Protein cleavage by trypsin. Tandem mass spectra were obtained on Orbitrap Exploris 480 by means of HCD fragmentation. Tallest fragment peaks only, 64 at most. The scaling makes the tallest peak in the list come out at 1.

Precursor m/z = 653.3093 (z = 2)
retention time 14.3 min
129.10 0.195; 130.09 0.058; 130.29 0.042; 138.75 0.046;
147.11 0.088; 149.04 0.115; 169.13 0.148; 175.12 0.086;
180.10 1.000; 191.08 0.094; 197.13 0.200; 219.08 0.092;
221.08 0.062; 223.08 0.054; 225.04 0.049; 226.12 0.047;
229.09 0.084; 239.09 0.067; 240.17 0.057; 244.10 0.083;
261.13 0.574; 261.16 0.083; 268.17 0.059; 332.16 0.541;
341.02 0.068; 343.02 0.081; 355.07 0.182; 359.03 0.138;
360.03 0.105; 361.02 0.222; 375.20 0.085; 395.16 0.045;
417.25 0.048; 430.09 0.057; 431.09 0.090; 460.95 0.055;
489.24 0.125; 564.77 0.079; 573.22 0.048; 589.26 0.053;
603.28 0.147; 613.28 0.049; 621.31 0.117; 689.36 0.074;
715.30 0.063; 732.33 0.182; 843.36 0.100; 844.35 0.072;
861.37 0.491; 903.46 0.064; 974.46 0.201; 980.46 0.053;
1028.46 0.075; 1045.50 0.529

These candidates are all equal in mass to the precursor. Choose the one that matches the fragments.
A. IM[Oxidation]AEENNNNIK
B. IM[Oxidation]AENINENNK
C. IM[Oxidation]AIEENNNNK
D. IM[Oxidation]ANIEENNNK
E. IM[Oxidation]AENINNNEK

Candidate C.

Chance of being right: 99%
Peak labels:
147.11 y1
261.16 y2
375.20 y3
489.24 y4
603.28 y5
732.33 y6
861.37 y7
974.46 y8
1045.50 y9
261.13 b2
332.16 b3
129.10 y1-H2O
130.09 y1-NH3
715.30 y6-NH3
843.36 y7-H2O
844.35 y7-NH3
1028.46 y9-NH3
197.13 b2-CH4SO
268.17 b3-CH4SO
621.31 parent-CH4SO(2+)
191.08 int. M[Oxidation]A-CO
219.08 int. M[Oxidation]A
229.09 int. NN